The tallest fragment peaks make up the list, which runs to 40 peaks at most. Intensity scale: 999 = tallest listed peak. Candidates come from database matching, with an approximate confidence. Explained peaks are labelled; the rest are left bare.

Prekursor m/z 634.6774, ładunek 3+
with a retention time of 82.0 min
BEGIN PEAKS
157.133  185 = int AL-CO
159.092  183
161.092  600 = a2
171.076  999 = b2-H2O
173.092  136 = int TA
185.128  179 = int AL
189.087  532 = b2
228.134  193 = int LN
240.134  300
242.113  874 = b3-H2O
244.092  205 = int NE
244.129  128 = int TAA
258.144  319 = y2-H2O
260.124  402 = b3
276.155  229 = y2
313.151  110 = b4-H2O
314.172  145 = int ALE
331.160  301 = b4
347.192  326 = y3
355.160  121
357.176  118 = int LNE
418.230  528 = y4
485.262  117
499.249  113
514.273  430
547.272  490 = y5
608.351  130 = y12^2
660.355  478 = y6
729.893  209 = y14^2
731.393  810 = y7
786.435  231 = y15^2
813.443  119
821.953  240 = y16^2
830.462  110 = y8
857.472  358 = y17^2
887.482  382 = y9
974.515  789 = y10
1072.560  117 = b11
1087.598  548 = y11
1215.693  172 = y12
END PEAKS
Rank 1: STAALNEKLSGVALEAAEK (99%)
PTMs: none | Elemental formula: C81H140N22O30 | Theoretical neutral mass: 1901.0106 Da | Error: -0.1 ppm | Cleavages seen: 15 of 18 | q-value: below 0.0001 | Protein match: Phasin, PhaP (phaP, Q5LTW7)

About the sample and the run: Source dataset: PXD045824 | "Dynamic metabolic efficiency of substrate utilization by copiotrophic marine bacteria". Species listed for the study: Alteromonas macleodii and Ruegeria pomeroyi DSS-3. The sample: strain: DSS-3; material: cells; medium: glucose + acetate. The peptides come from proteins digested with trypsin. Note that the instrument was Orbitrap Fusion.